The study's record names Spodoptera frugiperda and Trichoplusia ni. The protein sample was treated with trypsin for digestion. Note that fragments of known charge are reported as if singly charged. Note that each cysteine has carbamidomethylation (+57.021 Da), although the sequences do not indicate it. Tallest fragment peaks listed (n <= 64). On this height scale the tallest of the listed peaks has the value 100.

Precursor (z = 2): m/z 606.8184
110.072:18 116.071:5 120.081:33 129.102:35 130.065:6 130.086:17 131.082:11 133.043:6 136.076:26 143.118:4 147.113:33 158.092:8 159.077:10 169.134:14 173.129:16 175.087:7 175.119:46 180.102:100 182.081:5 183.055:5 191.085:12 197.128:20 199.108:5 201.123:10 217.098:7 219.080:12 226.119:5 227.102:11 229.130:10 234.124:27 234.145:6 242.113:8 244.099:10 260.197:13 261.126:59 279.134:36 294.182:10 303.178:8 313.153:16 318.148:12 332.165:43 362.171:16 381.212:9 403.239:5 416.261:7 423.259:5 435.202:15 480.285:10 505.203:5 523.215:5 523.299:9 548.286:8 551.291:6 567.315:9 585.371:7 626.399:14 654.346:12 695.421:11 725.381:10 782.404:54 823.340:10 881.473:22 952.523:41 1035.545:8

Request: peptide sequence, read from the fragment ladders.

Precursor at m/z 606.8184 and 2+, hence neutral mass 1211.622 Da.

Here is the y series, read from the C-terminus and starting from water plus a proton (19.018):
y1 147.113: +128.095 = K
y2 260.197: +113.084 = L/I
y3 423.259: +163.062 = Y
y4 480.285: +57.026 = G
y5 567.315: +87.030 = S
y6 654.346: +87.031 = S
y7 725.381: +71.035 = A
y8 782.404: +57.023 = G
y9 881.473: +99.069 = V
y10 952.523: +71.050 = A
Delta (MH+ - last y): 260.11 = tentatively L/I + M(+15.99), or P + Y, order unknown

For the b series, read from the N-terminus and start from a proton (1.007):
b2 261.126: +260.119 = tentatively L/I + M(+15.99), or P + Y, order unknown
b3 332.165: +71.039 = A

So far the sequence reads [260.119]AVGASSGYLK, with masses in place of the unread parts. L is written for L/I.

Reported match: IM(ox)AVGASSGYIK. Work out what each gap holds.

260.119 = IM(ox) (calculated 260.119)
Whole peptide: calculated 1211.622 Da, measured 1211.622.

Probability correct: 99%
What each peak is:
261.126: b2+
782.404: y8+
332.165: b3+
952.523: y10+
129.102: y1-H2O+
147.113: y1+
136.076: imm(Y)
881.473: y9+
197.128: b2-CH4SO+
130.086: y1-NH3+
260.197: y2+
654.346: y6+
318.148: int(M(ox)AV)
725.381: y7+
480.285: y4+
567.315: y5+
1035.545: y11-CH4SO+
423.259: y3+